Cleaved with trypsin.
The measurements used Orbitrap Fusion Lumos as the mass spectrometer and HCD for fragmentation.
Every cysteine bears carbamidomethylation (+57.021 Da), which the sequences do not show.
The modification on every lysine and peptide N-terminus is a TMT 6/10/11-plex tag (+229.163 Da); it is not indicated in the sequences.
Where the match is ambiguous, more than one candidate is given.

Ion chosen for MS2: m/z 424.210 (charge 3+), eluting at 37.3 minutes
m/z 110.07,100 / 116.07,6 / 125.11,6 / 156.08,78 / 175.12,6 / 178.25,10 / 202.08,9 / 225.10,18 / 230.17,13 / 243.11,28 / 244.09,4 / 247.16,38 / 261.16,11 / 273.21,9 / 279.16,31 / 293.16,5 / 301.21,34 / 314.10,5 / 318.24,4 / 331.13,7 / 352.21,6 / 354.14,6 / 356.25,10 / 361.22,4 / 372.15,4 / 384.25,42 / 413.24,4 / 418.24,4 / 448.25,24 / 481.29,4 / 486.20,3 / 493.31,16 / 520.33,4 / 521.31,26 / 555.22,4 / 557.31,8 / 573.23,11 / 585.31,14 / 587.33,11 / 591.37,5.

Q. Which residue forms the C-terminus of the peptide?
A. The residue is histidine (H).

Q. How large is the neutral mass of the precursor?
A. 1269.608 Da, where the mass equals 3 times (m/z − 1.00728).

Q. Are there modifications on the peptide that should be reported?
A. Yes, oxidation on M2.

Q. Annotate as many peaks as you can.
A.
156.08	y1+
243.11	y2+
372.15	y3+
486.20	y4+
573.23	y5+
301.21	b1+
448.25	b2+
585.31	b3+
293.16	b3++
225.10	y2-H2O+
354.14	y3-H2O+
555.22	y5-H2O+
384.25	b2-CH4SO+
521.31	b3-CH4SO+
273.21	a1+
557.31	a3+
202.08	internal SN
244.09	internal NE
331.13	internal SNE
110.07	Imm-H
230.17	intact tag

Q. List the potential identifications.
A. AM(ox)HLSNESH
Certainty: 0.99

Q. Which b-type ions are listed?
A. b1, b2 and b3.

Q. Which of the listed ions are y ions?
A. y1, y2, y3, y4 and y5.

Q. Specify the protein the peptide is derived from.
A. Sigma54 specific transcriptional regulator, Fis family (Dhaf_3047, B8G009), residues 219 to 227.